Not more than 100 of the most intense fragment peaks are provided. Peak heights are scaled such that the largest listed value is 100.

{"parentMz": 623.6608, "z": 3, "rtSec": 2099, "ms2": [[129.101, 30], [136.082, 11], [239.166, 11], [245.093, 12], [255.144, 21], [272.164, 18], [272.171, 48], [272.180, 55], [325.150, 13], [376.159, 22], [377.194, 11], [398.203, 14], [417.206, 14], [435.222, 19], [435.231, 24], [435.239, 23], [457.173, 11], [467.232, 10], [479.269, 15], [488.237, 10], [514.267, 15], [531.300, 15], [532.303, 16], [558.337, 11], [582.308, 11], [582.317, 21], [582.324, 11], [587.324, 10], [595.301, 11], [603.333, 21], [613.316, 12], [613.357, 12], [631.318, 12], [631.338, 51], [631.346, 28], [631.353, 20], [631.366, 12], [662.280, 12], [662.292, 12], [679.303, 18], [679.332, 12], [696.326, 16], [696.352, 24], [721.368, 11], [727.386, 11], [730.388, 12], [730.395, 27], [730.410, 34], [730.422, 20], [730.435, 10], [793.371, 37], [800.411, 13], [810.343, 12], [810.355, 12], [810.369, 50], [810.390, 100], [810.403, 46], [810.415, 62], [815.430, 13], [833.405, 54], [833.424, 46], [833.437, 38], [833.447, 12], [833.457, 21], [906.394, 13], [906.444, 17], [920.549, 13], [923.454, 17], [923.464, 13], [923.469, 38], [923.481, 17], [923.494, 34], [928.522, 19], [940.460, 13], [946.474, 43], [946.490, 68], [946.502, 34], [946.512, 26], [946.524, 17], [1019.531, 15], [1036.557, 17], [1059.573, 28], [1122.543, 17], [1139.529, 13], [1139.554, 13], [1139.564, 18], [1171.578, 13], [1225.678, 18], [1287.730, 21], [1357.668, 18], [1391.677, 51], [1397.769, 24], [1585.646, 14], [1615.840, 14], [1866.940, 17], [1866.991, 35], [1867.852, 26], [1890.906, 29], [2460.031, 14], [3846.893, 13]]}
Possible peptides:
#1 KSGTASVVCLLNNFYPR (99%)
Elemental formula: C83H133N23O24S
Bond coverage: 9 of 16
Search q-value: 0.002
Stretches of unproven order: K1-V7, P16-R17
Marked peaks: 255.14 = b3-H2O | 272.17 = y2 | 376.16 = int(NNF) | 417.21 = b9^2+ | 435.24 = y3 | 514.27 = b6-H2O | 582.31 = y4 | 587.32 = b12^2+ | 613.32 = b7-H2O | 631.34 = b7 | 679.33 = y5-NH3 | 696.35 = y5 | 730.41 = b8 | 793.37 = y6-NH3 | 810.39 = y6 | 815.43 = b9-H2O | 833.42 = b9 | 906.44 = y7-NH3 | 923.47 = y7 | 946.50 = b10 | 1019.53 = y8-NH3 | 1036.56 = y8 | 1059.57 = b11 | 1122.54 = y9-NH3 | 1139.56 = y9

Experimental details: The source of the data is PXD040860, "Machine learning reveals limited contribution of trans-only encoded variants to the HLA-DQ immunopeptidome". Sampled organism(s): Homo sapiens. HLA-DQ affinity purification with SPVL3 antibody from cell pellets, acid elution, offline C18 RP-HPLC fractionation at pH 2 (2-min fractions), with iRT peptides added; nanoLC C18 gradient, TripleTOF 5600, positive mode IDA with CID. Experimental condition: run type: fraction series; strain: IHW09052; material: HLA-homozygous B lymphoblastoid cells; medium: RPMI with 15% fetal bovine serum and sodium pyruvate; extract: HLA-DQ-bound peptides (SPVL3 antibody affinity eluate); fraction: RP-HPLC fraction 25. No protease step here; the peptides were measured undigested. These spectra were measured on TripleTOF 5600.